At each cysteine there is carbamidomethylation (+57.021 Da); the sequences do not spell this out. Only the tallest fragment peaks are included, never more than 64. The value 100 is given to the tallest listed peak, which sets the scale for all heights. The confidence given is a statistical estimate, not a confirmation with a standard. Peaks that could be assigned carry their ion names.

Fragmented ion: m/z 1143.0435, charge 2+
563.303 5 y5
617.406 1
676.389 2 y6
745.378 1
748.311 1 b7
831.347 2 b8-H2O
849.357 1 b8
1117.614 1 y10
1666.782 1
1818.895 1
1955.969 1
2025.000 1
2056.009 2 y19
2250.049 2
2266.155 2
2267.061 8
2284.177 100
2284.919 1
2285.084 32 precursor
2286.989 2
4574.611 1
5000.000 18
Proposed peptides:
  NDTSTQTTSTMNVDLISLTDK (very likely)
Molecular formula: C92H157N25O40S | Calculated mass: 2284.0740 Da | Explained intensity: 25% | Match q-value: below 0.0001 | Observed mass: 2284.072 Da | Order not fixed by the main ion series: N1-D2, T3-T7, S9-M11, N12-L15, S17-K21

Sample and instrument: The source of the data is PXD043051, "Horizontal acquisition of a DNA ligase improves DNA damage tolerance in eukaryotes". Taxonomy: Adineta vaga. Experimental condition: material: whole animal soluble protein extract. The digesting enzyme was trypsin. The mass spectrometer was timsTOF Pro.